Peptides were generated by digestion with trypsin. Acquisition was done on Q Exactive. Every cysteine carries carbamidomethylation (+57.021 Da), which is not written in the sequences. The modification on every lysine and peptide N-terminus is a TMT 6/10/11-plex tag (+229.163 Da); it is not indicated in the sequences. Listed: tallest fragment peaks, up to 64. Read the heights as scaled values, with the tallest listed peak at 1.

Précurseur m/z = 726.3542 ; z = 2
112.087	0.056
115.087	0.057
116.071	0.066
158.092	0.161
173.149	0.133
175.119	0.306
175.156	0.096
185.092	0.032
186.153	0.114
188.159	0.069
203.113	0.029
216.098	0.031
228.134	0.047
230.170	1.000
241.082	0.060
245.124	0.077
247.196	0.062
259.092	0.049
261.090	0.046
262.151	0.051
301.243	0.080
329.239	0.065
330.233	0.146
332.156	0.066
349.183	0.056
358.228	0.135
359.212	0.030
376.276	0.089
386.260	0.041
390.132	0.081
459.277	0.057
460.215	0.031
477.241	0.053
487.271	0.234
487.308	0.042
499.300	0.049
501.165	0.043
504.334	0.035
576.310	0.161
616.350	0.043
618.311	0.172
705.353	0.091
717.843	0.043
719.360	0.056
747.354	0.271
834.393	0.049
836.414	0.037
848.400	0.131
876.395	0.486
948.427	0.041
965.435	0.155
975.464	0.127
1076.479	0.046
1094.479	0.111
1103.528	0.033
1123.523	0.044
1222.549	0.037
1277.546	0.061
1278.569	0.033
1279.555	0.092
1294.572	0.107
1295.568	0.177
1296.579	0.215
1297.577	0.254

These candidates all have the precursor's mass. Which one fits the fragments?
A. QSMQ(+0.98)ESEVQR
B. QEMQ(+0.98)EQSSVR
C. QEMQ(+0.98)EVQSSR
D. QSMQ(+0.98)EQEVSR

Option C. b and y ions matched: 9 for A, 11 for B, 16 for C and 10 for D.

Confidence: 99%
What each peak is:
ion	m/z
tag ion	230.170
b5	876.395
y1	175.119
b4	747.354
b2	487.271
b3	618.311
y1-NH3	158.092
y5	576.310
y8	965.435
a1	330.233
b1	358.228
a5	848.400
b6	975.464
y9	1094.479
y6	705.353
int. EMQ(+0.98)	390.132
y2-NH3	245.124
y3-NH3	332.156
int. Q(+0.98)E-H2O	241.082
a2	459.277
y3	349.183
imm. R-NH3	112.087
a4	719.360
y4	477.241
y2	262.151
y7	834.393
int. Q(+0.98)E	259.092
int. VQ	228.134
int. EM	261.090
precursor-NH3²⁺	717.843
b7	1103.528
int. QS	216.098
y4-NH3	460.215